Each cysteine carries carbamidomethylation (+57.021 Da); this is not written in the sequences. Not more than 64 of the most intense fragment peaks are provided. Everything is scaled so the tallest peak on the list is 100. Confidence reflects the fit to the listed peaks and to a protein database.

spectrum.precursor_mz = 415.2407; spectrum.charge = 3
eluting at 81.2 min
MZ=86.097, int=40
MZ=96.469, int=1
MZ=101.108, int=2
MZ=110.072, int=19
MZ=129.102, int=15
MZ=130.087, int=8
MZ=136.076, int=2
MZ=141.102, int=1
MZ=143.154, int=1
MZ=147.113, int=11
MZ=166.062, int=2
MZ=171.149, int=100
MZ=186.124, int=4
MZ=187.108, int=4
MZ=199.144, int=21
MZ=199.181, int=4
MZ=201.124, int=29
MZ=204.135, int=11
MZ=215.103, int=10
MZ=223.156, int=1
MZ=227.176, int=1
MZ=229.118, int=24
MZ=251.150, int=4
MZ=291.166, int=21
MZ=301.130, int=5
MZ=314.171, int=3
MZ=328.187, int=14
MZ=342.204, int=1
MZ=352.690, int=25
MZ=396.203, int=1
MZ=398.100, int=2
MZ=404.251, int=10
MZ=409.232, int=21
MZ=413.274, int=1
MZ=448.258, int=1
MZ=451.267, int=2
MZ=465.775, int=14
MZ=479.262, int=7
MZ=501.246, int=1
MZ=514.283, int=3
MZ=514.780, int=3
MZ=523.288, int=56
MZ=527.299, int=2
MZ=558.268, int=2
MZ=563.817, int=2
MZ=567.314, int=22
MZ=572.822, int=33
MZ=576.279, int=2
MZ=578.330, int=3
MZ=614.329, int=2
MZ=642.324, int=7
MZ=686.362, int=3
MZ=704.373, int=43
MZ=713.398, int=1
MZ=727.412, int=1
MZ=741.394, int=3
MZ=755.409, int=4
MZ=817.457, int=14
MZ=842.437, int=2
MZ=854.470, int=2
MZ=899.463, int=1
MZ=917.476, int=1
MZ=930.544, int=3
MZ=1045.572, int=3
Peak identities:
ion	m/z
y1	147.113
y2	204.135
y3	291.166
y4	404.251
y5	567.314
y6	704.373
y6^2	352.690
y7	817.457
y7^2	409.232
y8	930.544
y8^2	465.775
y9	1045.572
y9^2	523.288
y10^2	572.822
b2	199.144
b3	314.171
y1-H2O	129.102
y1-NH3	130.087
y2-H2O	186.124
y2-NH3	187.108
y6-H2O	686.362
y9-H2O^2	514.283
y9-NH3^2	514.780
y10-H2O^2	563.817
a2	171.149
int LI-CO	199.181
int IS	201.124
int VD	215.103
int IH-CO	223.156
int LI	227.176
int DL	229.118
int IH	251.150
int HY	301.130
int VDL	328.187
int DLI	342.204
int DLIH	479.262
int HYIS	501.246
int LIHY	527.299
Imm-L/I	86.097
Imm-K	101.108
Imm-H	110.072
Imm-Y	136.076
Peptide: VVDLIHYISGK (high, 99%)
Theoretical neutral mass: 1242.6972 Da
Cleavages seen: 10 of 10
Protein match: Glyceraldehyde-3-phosphate dehydrogenase (WBGene00102337, A0A2A6CVU0)
Location: 330-340
Organism: Pristionchus pacificus
Stretches of unproven order: none

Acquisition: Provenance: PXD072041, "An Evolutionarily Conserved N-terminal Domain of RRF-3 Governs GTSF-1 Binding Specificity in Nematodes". The study covers Caenorhabditis briggsae and Pristionchus pacificus. Conditions of this sample: material: whole animals (gravid adults); genotype: wild type; treatment: IgG control (rabbit IgG); time: adult; extract: immunoprecipitation. Protein cleavage by trypsin. Fragmentation: HCD; instrument: Q Exactive Plus.